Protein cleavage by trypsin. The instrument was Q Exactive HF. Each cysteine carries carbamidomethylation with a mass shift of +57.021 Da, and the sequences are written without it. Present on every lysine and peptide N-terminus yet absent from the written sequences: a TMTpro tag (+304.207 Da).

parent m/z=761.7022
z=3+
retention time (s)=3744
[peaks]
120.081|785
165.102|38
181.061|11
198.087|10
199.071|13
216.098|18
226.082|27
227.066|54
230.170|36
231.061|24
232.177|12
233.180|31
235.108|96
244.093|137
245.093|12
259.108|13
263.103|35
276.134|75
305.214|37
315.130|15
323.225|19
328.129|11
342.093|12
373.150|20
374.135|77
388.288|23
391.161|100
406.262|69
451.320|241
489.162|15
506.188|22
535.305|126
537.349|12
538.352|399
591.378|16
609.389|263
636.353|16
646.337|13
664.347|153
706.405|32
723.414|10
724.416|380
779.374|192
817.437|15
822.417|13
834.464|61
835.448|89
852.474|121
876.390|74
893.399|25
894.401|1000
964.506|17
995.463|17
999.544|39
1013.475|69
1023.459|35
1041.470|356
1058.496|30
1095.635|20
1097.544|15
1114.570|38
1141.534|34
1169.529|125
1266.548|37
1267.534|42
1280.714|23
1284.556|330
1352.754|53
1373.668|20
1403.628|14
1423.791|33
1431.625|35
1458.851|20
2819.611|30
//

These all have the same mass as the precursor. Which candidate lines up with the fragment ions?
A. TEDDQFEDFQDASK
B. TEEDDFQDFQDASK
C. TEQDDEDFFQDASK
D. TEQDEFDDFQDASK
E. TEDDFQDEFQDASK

Candidate B: TEEDDFQDFQDASK. Matched b and y ions per candidate: 12 for A, 16 for B, 10 for C, 12 for D and 10 for E.

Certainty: firm
Identified fragments: 120.081 F immonium, 216.098 int. QD-CO, 231.061 int. DD, 235.108 int. DF-CO, 244.093 int. QD, 263.103 int. DF, 276.134 int. FQ, 305.214 intact tag, 315.130 int. QDA, 391.161 int. DFQ, 406.262 b1+, 451.320 y1+, 506.188 int. DDFQ, 535.305 b2+, 538.352 y2+, 591.378 y3-H2O+, 609.389 y3+, 636.353 a3+, 646.337 b3-H2O+, 664.347 b3+, 706.405 y4-H2O+, 724.416 y4+, 779.374 b4+, 834.464 y5-H2O+, 835.448 y5-NH3+, 852.474 y5+, 876.390 b5-H2O+, 894.401 b5+, 999.544 y6+, 1013.475 a6+, 1023.459 b6-H2O+, 1041.470 b6+, 1097.544 y7-NH3+, 1114.570 y7+, 1141.534 a7+, 1169.529 b7+, 1266.548 b8-H2O+, 1267.534 b8-NH3+, 1284.556 b8+, 1403.628 a9+, 1431.625 b9+